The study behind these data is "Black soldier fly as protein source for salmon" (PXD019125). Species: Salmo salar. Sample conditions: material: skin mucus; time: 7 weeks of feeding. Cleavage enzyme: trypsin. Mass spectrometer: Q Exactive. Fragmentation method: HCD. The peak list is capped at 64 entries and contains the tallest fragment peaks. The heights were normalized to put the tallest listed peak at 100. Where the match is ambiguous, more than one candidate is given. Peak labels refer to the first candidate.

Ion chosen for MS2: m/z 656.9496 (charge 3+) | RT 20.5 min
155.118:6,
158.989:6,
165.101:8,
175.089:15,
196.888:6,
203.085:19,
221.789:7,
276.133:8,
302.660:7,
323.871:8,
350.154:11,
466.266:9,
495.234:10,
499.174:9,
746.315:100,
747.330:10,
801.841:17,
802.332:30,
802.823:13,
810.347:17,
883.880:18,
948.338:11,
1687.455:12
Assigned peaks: a2 (175.089), b2 (203.085), internal-FQ (276.133), b3 (350.154), y8²⁺ (495.234), y13²⁺ (746.315), y14-NH3²⁺ (801.841), y14²⁺ (810.347), y15²⁺ (883.880)
Suggested sequence: MAFQGSNEDEEEAARER - fairly confident, 90%
Error: -0.5 ppm; Bond coverage: 4 of 16; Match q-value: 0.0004